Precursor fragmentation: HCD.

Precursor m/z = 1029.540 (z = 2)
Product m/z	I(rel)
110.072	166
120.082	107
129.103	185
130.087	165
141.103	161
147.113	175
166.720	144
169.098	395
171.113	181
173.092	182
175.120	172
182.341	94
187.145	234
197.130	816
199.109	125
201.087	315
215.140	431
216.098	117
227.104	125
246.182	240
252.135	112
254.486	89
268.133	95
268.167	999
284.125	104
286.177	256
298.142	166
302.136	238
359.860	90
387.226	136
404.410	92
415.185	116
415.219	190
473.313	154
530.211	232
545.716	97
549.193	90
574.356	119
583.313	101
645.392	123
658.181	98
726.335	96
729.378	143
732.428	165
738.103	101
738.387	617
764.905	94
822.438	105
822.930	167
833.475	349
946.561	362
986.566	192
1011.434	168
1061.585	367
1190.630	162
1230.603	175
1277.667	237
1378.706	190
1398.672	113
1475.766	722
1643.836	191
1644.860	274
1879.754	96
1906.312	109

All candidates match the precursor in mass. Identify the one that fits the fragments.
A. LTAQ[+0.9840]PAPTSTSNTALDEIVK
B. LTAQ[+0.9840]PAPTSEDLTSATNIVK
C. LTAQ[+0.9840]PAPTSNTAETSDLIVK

Best fit: B
The counts of b and y ions that match are 13 for A, 19 for B and 13 for C.

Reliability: 99%
Explained peaks: y(1)-H2O = 129.103, y(1)-NH3 = 130.087, internal PA-CO = 141.103, y(1) = 147.113, internal PA = 169.098, internal PT-CO = 171.113, internal TA = 173.092, a(2) = 187.145, b(2)-H2O = 197.130, internal PT = 199.109, internal AQ[+0.9840] = 201.087, b(2) = 215.140, internal TN = 216.098, internal Q[+0.9840]P = 227.104, y(2) = 246.182, b(3)-H2O = 268.167, internal TAQ[+0.9840]-H2O = 284.125, b(3) = 286.177, internal AQ[+0.9840]P = 298.142, internal TAQ[+0.9840] = 302.136, a(4) = 387.226, internal PTSE = 415.185, b(4) = 415.219, y(4) = 473.313, internal PTSED = 530.211, y(5) = 574.356, b(6) = 583.313, y(6) = 645.392, y(14)-H2O 2+ = 729.378, y(7) = 732.428, y(14) 2+ = 738.387, y(15)-H2O 2+ = 764.905, y(16) 2+ = 822.438, y(8) = 833.475, y(9) = 946.561, y(10) = 1061.585, y(11) = 1190.630, y(12) = 1277.667, y(13) = 1378.706, y(14) = 1475.766